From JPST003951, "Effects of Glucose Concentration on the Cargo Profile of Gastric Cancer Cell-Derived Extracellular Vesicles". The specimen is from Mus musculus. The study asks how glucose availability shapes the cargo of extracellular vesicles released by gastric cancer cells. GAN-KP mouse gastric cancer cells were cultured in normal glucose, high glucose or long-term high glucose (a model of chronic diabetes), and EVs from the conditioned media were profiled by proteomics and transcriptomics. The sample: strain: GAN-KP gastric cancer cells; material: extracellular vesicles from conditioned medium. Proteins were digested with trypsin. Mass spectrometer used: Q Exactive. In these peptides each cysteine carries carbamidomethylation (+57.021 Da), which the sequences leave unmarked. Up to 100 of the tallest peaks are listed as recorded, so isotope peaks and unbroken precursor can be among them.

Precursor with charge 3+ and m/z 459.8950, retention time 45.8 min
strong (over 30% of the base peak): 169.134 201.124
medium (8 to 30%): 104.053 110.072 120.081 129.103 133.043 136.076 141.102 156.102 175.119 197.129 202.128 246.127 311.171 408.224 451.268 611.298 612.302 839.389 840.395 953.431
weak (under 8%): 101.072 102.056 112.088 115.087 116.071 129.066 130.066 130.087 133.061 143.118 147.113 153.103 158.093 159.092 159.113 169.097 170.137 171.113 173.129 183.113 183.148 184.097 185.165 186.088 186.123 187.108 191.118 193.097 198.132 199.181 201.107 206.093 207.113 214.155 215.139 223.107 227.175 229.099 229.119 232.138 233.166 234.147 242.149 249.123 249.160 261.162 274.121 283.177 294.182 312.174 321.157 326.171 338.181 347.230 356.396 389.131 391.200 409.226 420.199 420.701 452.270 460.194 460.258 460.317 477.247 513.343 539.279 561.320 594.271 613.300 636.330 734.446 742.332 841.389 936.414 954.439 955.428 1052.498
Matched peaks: 175.119 y1, 338.181 y2, 451.268 y3, 611.298 y4, 742.332 y5, 839.389 y6, 420.199 y6++, 953.431 y7, 1052.498 y8, 229.119 b2, 326.171 b3, 539.279 b5, 636.330 b6, 158.093 y1-NH3, 321.157 y2-NH3, 594.271 y4-NH3, 936.414 y7-NH3, 201.124 a2, 169.134 internal PV-CO, 197.129 internal PV, 201.107 internal PM-CO, 229.099 internal PM, 246.127 internal CI-CO, 274.121 internal CI, 311.171 internal PVN, 389.131 internal PMC, 408.224 internal PVNP, 104.053 imm(M), 112.088 imm(R-NH3), 133.043 imm(C(cam)), 136.076 imm(Y), 170.137 internal PV-CO iso1, 198.132 internal PV iso1, 202.128 a2 iso1, 312.174 internal PVN iso1, 409.226 internal PVNP iso1, 420.701 y6++ iso1, 452.270 y3 iso1, 612.302 y4 iso1, 613.300 y4 iso2, 840.395 y6 iso1, 954.439 y7 iso1
Match: DIPVNPMCIYR
Match confidence: almost certain, 99%
Cleavages seen: 9 of 10 | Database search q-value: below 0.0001 | From protein: Antithrombin-III (SERPINC1, P41361) | Location: 47-57 | Residues whose order the peaks leave open: D1-I2